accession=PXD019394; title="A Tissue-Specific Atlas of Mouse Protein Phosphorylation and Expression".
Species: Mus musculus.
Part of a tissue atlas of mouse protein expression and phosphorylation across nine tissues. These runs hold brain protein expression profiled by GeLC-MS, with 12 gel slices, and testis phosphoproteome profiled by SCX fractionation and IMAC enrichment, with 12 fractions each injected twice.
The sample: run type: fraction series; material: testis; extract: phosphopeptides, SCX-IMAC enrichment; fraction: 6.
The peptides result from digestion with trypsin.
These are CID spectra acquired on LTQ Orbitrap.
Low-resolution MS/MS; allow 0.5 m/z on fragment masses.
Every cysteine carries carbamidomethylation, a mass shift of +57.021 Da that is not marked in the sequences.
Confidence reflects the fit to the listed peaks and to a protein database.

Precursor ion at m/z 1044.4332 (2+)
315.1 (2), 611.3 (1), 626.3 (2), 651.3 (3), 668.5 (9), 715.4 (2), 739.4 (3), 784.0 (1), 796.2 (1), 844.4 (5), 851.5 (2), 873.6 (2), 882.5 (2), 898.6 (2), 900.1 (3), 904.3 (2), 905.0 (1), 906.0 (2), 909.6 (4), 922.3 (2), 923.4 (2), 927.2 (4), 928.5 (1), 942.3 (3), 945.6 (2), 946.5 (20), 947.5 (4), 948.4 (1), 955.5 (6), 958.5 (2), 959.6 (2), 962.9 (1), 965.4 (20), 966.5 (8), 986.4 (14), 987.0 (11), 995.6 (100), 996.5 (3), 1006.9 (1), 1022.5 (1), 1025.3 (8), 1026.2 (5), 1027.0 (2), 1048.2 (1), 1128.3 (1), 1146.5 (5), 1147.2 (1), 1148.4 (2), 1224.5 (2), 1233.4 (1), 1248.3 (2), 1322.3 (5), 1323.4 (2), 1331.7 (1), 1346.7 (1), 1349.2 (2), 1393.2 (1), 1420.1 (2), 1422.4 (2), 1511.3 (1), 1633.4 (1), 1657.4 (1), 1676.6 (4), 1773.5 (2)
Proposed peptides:
#1 TAS[Phospho]EGSEAET[Phospho]PEAPKQPAK	75%
#2 TASEGS[Phospho]EAET[Phospho]PEAPKQPAK	20%
The doubt is over which residue is modified.
Source protein: La-related protein 7 (Larp7, Q05CL8); Residues: 251-269; Measured neutral mass: 2086.852 Da
Explained peaks (best match):
ion	m/z
y(6)-NH3	651.3
y(6)	668.5
y(7)	739.4
b(9)-H3PO4	844.4
y(8)-NH3	851.5
y(17)-H3PO4++	909.6
b(9)	942.3
y(17)++	958.5
y(9)	965.4
y(9) isotope	966.5
precursor-H3PO4++	995.6
b(10)-H3PO4	1025.3
b(10)-H3PO4 isotope	1026.2
y(10)	1146.5
b(13)-H3PO4	1322.3
b(13)-H3PO4 isotope	1323.4
b(12)	1349.2